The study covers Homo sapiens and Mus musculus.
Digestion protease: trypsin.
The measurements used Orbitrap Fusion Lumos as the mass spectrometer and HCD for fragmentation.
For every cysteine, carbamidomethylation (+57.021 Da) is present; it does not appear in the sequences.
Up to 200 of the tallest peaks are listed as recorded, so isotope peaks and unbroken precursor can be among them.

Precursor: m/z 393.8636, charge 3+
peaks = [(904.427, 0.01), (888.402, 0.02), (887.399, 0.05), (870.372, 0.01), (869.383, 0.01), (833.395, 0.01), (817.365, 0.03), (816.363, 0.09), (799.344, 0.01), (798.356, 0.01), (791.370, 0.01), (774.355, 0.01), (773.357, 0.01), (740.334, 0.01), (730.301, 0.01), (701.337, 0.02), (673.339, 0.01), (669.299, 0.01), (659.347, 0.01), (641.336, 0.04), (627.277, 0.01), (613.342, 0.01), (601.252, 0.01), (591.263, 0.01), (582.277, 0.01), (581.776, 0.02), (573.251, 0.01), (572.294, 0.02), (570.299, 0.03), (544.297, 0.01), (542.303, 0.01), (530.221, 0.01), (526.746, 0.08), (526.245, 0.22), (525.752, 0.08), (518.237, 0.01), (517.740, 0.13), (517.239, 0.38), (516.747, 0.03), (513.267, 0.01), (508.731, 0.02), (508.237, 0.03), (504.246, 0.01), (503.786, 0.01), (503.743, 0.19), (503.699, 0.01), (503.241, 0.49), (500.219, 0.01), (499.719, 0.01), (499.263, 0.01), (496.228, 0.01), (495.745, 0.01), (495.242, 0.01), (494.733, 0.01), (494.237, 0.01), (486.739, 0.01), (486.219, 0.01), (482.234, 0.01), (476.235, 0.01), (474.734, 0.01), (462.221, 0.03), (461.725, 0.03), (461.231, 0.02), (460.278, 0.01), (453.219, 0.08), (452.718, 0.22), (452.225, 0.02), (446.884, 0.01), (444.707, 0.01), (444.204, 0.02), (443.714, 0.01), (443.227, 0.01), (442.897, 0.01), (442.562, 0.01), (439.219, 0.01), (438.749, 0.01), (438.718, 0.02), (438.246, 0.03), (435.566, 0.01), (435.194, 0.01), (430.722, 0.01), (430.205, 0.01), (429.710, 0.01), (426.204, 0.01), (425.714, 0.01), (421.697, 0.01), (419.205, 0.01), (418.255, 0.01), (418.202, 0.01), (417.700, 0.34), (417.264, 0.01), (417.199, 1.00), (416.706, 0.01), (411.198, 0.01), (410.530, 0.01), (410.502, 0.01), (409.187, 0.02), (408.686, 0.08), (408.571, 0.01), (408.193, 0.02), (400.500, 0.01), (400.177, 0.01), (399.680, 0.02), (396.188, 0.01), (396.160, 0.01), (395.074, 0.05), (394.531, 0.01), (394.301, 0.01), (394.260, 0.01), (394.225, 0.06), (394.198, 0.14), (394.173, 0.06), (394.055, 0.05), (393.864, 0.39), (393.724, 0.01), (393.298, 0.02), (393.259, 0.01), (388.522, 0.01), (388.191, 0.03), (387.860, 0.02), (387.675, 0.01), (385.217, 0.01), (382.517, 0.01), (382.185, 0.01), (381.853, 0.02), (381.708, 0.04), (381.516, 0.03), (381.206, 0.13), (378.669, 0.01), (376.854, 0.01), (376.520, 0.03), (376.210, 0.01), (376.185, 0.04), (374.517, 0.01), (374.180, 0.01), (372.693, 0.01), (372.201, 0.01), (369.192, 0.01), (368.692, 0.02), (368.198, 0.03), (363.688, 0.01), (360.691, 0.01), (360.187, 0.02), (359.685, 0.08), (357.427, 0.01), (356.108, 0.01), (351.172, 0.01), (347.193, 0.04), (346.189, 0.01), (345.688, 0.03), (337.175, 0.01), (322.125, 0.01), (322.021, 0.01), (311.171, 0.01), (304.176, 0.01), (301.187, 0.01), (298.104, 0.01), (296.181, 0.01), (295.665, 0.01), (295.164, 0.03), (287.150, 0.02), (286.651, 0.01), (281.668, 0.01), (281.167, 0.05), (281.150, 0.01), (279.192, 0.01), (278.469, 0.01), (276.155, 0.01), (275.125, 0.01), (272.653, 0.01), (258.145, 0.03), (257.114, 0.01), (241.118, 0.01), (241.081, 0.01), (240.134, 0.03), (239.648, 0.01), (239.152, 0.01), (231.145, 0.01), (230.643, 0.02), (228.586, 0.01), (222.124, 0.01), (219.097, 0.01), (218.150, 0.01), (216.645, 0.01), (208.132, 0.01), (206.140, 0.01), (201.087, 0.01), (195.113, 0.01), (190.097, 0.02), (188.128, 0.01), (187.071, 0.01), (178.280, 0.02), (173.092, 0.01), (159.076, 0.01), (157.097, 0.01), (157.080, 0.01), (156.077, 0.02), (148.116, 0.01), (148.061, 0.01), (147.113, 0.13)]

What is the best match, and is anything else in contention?
FRREEDAEK - confident, 99%

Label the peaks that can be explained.
147.113 = y1, 148.116 = y1 isotope, 159.076 = internal DA-CO, 173.092 = internal AE-CO, 187.071 = internal DA, 201.087 = internal AE, 230.643 = b3(2+), 231.145 = b3(2+) isotope, 258.145 = y2-H2O, 276.155 = y2, 286.651 = b4-NH3(2+), 287.150 = b2-NH3, 295.164 = b4(2+), 295.665 = b4(2+) isotope, 304.176 = b2, 347.193 = y3, 351.172 = b5-NH3(2+), 359.685 = b5(2+), 360.187 = b5(2+) isotope, 360.691 = b5(2+) 2nd isotope, 387.860 = parent-H2O(3+), 388.191 = parent-NH3(3+), 388.522 = parent-NH3(3+) isotope, 393.864 = parent(3+), 394.198 = parent(3+) isotope, 408.193 = b6-H2O(2+), 408.686 = b6-NH3(2+), 409.187 = b6-NH3(2+) isotope, 417.199 = b6(2+), 417.700 = b6(2+) isotope, 418.202 = b6(2+) 2nd isotope, 443.714 = b7-H2O(2+), 452.718 = b7(2+), 453.219 = b7(2+) isotope, 460.278 = b3, 508.237 = b8-H2O(2+), 517.239 = b8(2+), 517.740 = b8(2+) isotope, 530.221 = internal REED, 572.294 = b4-NH3, 573.251 = y5-H2O, 591.263 = y5, 701.337 = b5-NH3, 816.363 = b6-NH3, 817.365 = b6-NH3 isotope, 833.395 = b6, 887.399 = b7-NH3, 888.402 = b7-NH3 isotope, 904.427 = b7